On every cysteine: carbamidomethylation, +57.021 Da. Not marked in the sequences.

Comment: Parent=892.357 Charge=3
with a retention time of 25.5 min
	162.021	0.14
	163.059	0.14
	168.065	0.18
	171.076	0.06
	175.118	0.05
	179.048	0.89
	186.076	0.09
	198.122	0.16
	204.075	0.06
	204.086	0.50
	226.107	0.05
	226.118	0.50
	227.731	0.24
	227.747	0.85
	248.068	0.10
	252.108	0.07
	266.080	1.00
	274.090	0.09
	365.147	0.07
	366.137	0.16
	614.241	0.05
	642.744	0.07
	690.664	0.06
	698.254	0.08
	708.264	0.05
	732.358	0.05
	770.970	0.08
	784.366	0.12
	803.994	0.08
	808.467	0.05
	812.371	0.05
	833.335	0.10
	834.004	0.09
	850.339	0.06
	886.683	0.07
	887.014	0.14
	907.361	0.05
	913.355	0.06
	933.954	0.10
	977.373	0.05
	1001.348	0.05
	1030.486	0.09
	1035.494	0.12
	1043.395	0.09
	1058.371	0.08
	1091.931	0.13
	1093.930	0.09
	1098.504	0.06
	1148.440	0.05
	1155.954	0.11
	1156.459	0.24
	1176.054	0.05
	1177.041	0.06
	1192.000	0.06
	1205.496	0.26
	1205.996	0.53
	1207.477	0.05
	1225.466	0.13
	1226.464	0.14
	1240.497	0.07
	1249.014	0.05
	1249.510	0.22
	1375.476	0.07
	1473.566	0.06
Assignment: PQPCTHSDSSEGMGQVNHTMEVSC (probable, 90%)
PTMs: only the fixed ones
Molecular formula: C104H163N33O42S4
Intensity explained: 49%
Bond coverage: 7 of 23
Annotation:
179.05  y1+
266.08  y2+
365.15  y3+
977.37  y8+
833.34  y15++
1225.47  y22++
226.12  b2+
1226.46  b11+
1155.95  b21++
1205.50  b22++
1249.01  b23++
248.07  y2-H2O+
708.26  y6-H2O+
1240.50  b23-NH3++
198.12  a2+
886.68  precursor-NH3+++
698.25  internal PCTHSD
887.01  precursor-NH3+++ 13C
1156.46  b21++ 13C
1206.00  b22++ 13C

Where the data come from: Enzyme used for proteolysis: trypsin. The spectra were recorded with HCD fragmentation.